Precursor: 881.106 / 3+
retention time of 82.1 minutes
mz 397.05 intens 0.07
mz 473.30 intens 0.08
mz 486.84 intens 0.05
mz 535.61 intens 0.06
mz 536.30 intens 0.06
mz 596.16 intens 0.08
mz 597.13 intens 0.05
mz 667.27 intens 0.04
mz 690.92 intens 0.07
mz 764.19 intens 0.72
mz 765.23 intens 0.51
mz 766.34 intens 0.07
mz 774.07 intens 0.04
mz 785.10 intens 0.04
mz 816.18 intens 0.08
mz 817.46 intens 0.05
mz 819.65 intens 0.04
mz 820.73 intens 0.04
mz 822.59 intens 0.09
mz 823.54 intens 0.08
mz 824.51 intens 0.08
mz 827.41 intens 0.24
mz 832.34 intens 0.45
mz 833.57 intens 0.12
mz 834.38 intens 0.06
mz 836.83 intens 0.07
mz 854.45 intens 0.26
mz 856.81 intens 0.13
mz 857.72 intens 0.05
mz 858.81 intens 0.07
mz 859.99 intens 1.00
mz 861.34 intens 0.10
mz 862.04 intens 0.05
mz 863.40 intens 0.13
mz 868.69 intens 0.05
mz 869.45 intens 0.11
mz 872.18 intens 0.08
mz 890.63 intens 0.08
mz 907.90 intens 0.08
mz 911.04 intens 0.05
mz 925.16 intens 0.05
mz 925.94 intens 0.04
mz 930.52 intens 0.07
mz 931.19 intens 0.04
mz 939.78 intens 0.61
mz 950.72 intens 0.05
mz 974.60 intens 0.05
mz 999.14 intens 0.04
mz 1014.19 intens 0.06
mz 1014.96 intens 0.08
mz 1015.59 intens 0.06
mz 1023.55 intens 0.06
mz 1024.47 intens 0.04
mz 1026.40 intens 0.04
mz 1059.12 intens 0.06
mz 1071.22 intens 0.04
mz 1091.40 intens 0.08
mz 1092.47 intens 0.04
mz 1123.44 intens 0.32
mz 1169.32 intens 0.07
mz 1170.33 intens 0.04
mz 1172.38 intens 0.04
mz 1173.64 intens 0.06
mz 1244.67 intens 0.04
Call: (tmt)-S(ph)PTM(ox)EQAVQTASAHLPAPAPVGR (high, 90%)
PTMs: a TMT 6/10/11-plex tag on the N-terminus, phosphorylation on S1 and oxidation on M4; Chemical formula: C107[13C]4H183N31[15N]O38PS; Calculated monoisotopic mass: 2640.2934 Da; Cleavages seen: 7 of 22; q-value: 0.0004; Protein's organism: Mus musculus; Precursor neutral mass: 2640.296 Da
Explained peaks:
  764.19 y(8)
  939.78 b(15)^2
  1123.44 y(22)^2
  890.63 b(15)-98^2
  596.16 y(6)
  397.05 b(1)
  1169.32 b(8)
  974.60 b(17)-98^2
  667.27 y(7)
  1172.38 y(12)
  999.14 b(6)
  1170.33 b(8) isotope

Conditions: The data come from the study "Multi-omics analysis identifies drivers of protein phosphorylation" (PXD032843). The specimen is from Mus musculus. Urea lysis, reduction/alkylation, Lys-C/trypsin digestion, TMT16plex (heart, kidney) or TMT11plex (liver) labelling with pooled reference channel, Fe-NTA phosphopeptide enrichment; nanoLC on Orbitrap Eclipse/Lumos, SPS-MS3, FAIMS. Sample details: strain: Collaborative Cross strains (mixed in multiplex); material: liver; treatment: fasted 6 hours; extract: Fe-NTA phosphopeptide enrichment; multiplexed samples: male and female mice of 58 Collaborative Cross strains plus pooled reference. Proteins were subjected to digestion with trypsin. Fragmentation mode: CID. Fragment m/z values are accurate only to about 0.5.